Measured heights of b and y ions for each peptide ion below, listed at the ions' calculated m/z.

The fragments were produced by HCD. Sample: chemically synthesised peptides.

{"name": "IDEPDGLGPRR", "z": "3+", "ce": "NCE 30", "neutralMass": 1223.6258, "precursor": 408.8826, "mz_values": [175.1190, 229.1183, 243.1508, 299.6928, 328.2036, 358.1609, 385.7170, 428.2728, 434.2434, 485.2943, 498.7647, 556.2782, 655.3998, 770.4268, 867.4796], "intensity_values": [111, 175, 24, 17, 999, 15, 101, 16, 910, 37, 466, 639, 29, 11, 17], "ann": ["y1", "b2", "y4²⁺", "y5²⁺", "y6²⁺", "b3", "y7²⁺", "y3", "y8²⁺", "y4", "y9²⁺", "y10²⁺", "y6", "y7", "y8"]}

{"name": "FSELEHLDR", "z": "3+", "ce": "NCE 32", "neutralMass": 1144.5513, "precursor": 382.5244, "mz_values": [175.1190, 235.1077, 270.6481, 290.1459, 335.1694, 391.7114, 403.2299, 456.2327, 499.7487, 540.2889, 669.3315, 782.4155, 911.4581], "intensity_values": [619, 51, 609, 299, 130, 239, 599, 80, 212, 999, 696, 414, 20], "ann": ["y1", "b2", "y4²⁺", "y2", "y5²⁺", "y6²⁺", "y3", "y7²⁺", "y8²⁺", "y4", "y5", "y6", "y7"]}

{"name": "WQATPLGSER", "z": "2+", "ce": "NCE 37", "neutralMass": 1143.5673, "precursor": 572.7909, "mz_values": [175.1190, 304.1616, 315.1452, 329.6796, 380.2034, 386.1823, 391.1936, 448.2150, 487.2299, 561.2991, 658.3519, 697.3668, 759.3995, 830.4366, 958.4952], "intensity_values": [159, 15, 259, 73, 9, 89, 19, 137, 9, 67, 777, 4, 250, 999, 160], "ann": ["y1", "y2", "b2", "y6²⁺", "y7²⁺", "b3", "y3", "y4", "b4", "y5", "y6", "b6", "y7", "y8", "y9"]}

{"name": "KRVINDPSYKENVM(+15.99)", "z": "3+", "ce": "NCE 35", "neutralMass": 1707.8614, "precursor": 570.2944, "mz_values": [166.0532, 249.1815, 265.1216, 285.2033, 306.2030, 363.7165, 384.2718, 412.2429, 455.7589, 492.2288, 497.3558, 537.2905, 601.3380, 611.3987, 636.3021, 665.8593, 722.8808, 726.4257, 772.4150, 799.3655, 886.3975, 910.5105, 983.4503, 1073.5739], "intensity_values": [730, 14, 114, 41, 45, 462, 31, 51, 52, 195, 83, 48, 30, 202, 107, 74, 167, 999, 126, 177, 198, 52, 138, 68], "ann": ["y1", "b4²⁺", "y2", "b2", "b5²⁺", "b6²⁺", "b3", "b7²⁺", "b8²⁺", "y8²⁺", "b4", "b9²⁺", "b10²⁺", "b5", "y5", "b11²⁺", "b12²⁺", "b6", "b13²⁺", "y6", "y7", "b8", "y8", "b9"]}

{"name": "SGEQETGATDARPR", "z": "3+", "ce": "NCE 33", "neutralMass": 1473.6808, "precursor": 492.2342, "mz_values": [145.0608, 250.1586, 272.1717, 274.1034, 422.2252, 472.7491, 499.3099, 537.2703, 601.2996, 632.2522, 665.8209, 694.3317], "intensity_values": [241, 432, 114, 167, 428, 999, 98, 887, 580, 611, 176, 184], "ann": ["b2", "y4²⁺", "y2", "b3", "y8²⁺", "y9²⁺", "y4", "y10²⁺", "y11²⁺", "b6", "y12²⁺", "y13²⁺"]}

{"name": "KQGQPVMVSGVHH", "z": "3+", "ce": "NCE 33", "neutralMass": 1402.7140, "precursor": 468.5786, "mz_values": [156.0768, 196.6057, 221.6241, 225.1164, 257.1608, 268.6324, 270.1505, 293.1357, 314.1823, 318.1666, 319.6847, 383.6869, 385.2049, 392.2041, 434.7391, 442.2408, 449.2256, 481.7475, 536.2576, 539.2936, 635.3260, 638.3621, 766.3665, 769.4025, 865.4349, 868.4709, 962.4877], "intensity_values": [458, 5, 46, 15, 27, 79, 182, 311, 22, 34, 107, 12, 31, 43, 5, 999, 197, 15, 577, 105, 293, 338, 310, 203, 13, 12, 6], "ann": ["y1", "y3²⁺", "b4²⁺", "y4²⁺", "b2", "y5²⁺", "b5²⁺", "y2", "b3", "y6²⁺", "b6²⁺", "y7²⁺", "b7²⁺", "y3", "b8²⁺", "b4", "y4", "y9²⁺", "y5", "b5", "y6", "b6", "y7", "b7", "y8", "b8", "y9"]}

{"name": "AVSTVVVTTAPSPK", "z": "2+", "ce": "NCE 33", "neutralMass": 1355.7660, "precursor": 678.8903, "mz_values": [147.1128, 171.1128, 244.1656, 258.1448, 331.1976, 359.1925, 428.2504, 450.2635, 458.2609, 499.2875, 557.3293, 600.3351, 701.3828, 800.4512, 899.5197, 998.5881, 1099.6357, 1186.6677], "intensity_values": [160, 642, 757, 137, 102, 188, 849, 29, 162, 288, 86, 233, 560, 620, 999, 208, 104, 267], "ann": ["y1", "b2", "y2", "b3", "y3", "b4", "y4", "y9²⁺", "b5", "y5", "b6", "y6", "y7", "y8", "y9", "y10", "y11", "y12"]}

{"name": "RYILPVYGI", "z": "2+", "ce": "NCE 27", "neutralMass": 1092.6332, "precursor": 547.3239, "mz_values": [132.1019, 189.1234, 273.6736, 322.2000, 352.1867, 371.7342, 433.2558, 453.2658, 546.3398, 548.3079, 643.3926, 661.3920, 742.4610, 905.5244, 962.5458], "intensity_values": [129, 348, 17, 144, 224, 27, 22, 12, 313, 86, 10, 13, 999, 508, 251], "ann": ["y1", "y2", "b4²⁺", "b5²⁺", "y3", "b6²⁺", "b3", "b7²⁺", "b4", "y5", "b5", "y6", "b6", "b7", "b8"]}

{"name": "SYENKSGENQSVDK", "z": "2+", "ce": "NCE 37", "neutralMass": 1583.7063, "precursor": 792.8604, "mz_values": [147.1128, 251.1026, 262.1397, 361.2082, 380.1452, 448.2402, 494.1881, 505.2147, 546.2700, 576.2988, 603.2914, 622.2831, 662.2942, 667.8127, 690.3417, 709.3151, 749.3444, 766.3366, 819.3843, 876.4058, 895.3792, 963.4378, 1009.4221, 1091.5327, 1137.4807, 1205.5757, 1224.5127, 1334.6183], "intensity_values": [328, 761, 732, 210, 231, 391, 61, 39, 94, 69, 51, 59, 12, 59, 226, 128, 40, 38, 62, 517, 67, 999, 66, 185, 33, 179, 13, 80], "ann": ["y1", "b2", "y2", "y3", "b3", "y4", "b4", "b9²⁺", "y10²⁺", "y5", "y11²⁺", "b5", "b12²⁺", "y12²⁺", "y6", "b6", "y13²⁺", "b7", "y7", "y8", "b8", "y9", "b9", "y10", "b10", "y11", "b11", "y12"]}

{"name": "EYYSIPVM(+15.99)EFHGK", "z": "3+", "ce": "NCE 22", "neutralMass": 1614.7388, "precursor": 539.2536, "mz_values": [147.1128, 204.1343, 293.1132, 382.6734, 432.2076, 480.7340, 537.2761, 580.7921, 617.3042, 662.3237, 743.8554, 764.3396, 960.4608], "intensity_values": [6, 7, 37, 7, 13, 999, 193, 380, 12, 334, 10, 33, 105], "ann": ["y1", "y2", "b2", "y6²⁺", "y7²⁺", "y8²⁺", "y9²⁺", "y10²⁺", "y5", "y11²⁺", "y12²⁺", "y6", "y8"]}

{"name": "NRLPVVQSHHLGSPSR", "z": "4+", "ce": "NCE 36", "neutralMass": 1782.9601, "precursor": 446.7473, "mz_values": [175.1190, 241.1477, 271.1513, 359.2037, 377.2037, 384.2354, 445.7332, 446.2358, 489.2492, 503.2572, 553.2785, 580.3566, 602.8127, 616.3413, 753.4002, 890.4591, 977.4911], "intensity_values": [132, 29, 332, 105, 165, 999, 80, 96, 64, 458, 65, 563, 105, 462, 400, 36, 60], "ann": ["y1", "b4²⁺", "b2", "y3", "y7²⁺", "b3", "y8²⁺", "y4", "y9²⁺", "y5", "y10²⁺", "b5", "y11²⁺", "y6", "y7", "y8", "y9"]}

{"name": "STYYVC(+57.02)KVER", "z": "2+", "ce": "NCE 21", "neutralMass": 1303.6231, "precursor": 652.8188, "mz_values": [175.1190, 189.0870, 304.1616, 346.1814, 352.1503, 395.7156, 403.2299, 477.2473, 515.2136, 531.3250, 558.7789, 609.3028, 614.2820, 691.3556, 790.4240, 902.4077, 953.4873, 1001.4761, 1116.5507, 1130.5187], "intensity_values": [171, 138, 91, 21, 213, 25, 135, 280, 164, 95, 999, 148, 107, 544, 431, 27, 295, 53, 172, 91], "ann": ["y1", "b2", "y2", "y5²⁺", "b3", "y6²⁺", "y3", "y7²⁺", "b4", "y4", "y8²⁺", "y9²⁺", "b5", "y5", "y6", "b7", "y7", "b8", "y8", "b9"]}